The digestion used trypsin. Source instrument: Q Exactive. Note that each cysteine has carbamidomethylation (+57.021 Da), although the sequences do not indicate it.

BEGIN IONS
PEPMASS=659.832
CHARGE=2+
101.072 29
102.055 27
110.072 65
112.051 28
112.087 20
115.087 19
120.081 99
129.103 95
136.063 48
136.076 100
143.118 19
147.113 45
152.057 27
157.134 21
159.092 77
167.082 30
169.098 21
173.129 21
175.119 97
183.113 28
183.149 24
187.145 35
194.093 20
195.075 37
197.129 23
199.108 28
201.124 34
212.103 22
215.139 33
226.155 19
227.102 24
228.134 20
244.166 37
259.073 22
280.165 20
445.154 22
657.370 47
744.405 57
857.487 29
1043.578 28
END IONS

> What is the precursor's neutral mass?
The value is 1317.649 Da, the product of (m/z − 1.00728) and 2.

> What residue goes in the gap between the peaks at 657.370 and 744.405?
Taking the difference yields 87.035, in agreement with serine (S), residue mass 87.032.

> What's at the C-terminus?
The residue is arginine (R).

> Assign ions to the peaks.
y1 +R at 175.119; y6 at 657.370; y7 +S at 744.405; y8 +L at 857.487; y9 +W at 1043.578; b2-64 at 212.103; b2-17 at 259.073; b3-17 at 445.154; a1 at 101.072; R-17 immonium at 112.087; W immonium at 159.092

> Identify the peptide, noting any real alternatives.
QM(+15.99)WLSPNGTIR - confident, 99%

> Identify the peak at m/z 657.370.
Peak m/z 657.370 -> y6: the last 6 residues (PNGTIR), charge 1+.

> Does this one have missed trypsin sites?
Zero missed sites.

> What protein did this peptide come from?
Isocitrate dehydrogenase [NADP] (tca-5, V5ILI1), residues 142 to 152.